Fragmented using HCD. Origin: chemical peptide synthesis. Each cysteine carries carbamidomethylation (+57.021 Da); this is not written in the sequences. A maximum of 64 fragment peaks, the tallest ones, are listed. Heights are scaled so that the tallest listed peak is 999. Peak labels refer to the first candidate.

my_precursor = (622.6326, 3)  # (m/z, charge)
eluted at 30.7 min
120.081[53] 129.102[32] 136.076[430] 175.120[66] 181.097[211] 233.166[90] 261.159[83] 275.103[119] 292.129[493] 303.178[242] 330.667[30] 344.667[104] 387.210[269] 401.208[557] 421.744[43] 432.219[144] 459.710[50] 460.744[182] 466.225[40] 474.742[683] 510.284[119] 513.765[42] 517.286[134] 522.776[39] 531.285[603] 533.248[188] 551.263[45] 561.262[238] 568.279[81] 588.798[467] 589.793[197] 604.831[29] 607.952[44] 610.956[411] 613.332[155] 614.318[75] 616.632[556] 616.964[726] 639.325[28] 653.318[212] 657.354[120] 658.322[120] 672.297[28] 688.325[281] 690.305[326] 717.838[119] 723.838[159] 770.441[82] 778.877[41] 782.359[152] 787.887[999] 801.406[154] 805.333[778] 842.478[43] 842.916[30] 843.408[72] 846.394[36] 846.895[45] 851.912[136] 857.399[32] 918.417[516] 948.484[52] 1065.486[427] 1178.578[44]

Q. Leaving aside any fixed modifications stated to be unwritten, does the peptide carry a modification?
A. No, none to report.

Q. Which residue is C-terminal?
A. Arginine (R)

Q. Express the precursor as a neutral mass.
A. Evaluating 3 × (m/z − 1.00728) gives 1864.876 Da.

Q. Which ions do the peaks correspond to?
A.
175.12 y1 +R
303.18 y2 +Q
432.22 y3 +E
561.26 y4 +E
690.31 y5 +E
805.33 y6 +D
918.42 y7 +L
459.71 y7^2+
1065.49 y8 +F
533.25 y8^2+
1178.58 y9 +I
589.79 y9^2+
658.32 y10^2+ +H
723.84 y11^2+ +M
787.89 y12^2+ +K
851.91 y13^2+ +Q
568.28 y13^3+
292.13 b2 +YQ
551.26 b4 +KM
688.33 b5 +H
344.67 b5^2+
801.41 b6 +I
401.21 b6^2+
948.48 b7 +F
474.74 b7^2+
531.29 b8^2+ +L
588.80 b9^2+ +D
653.32 b10^2+ +E
717.84 b11^2+ +E
782.36 b12^2+ +E
846.39 b13^2+ +Q
672.30 y5-18
778.88 y12-18^2+
842.92 y13-18^2+
843.41 y13-17^2+
275.10 b2-17
466.23 b7-17^2+
522.78 b8-17^2+
616.63 parent-18^3+
616.96 parent-17^3+
233.17 int IF-28
261.16 int IF
510.28 int KMHI
120.08 F immonium
136.08 Y immonium
846.90 b13^2+ 13C

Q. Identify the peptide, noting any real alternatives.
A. YQKMHIFLDEEEQR - confident, 99%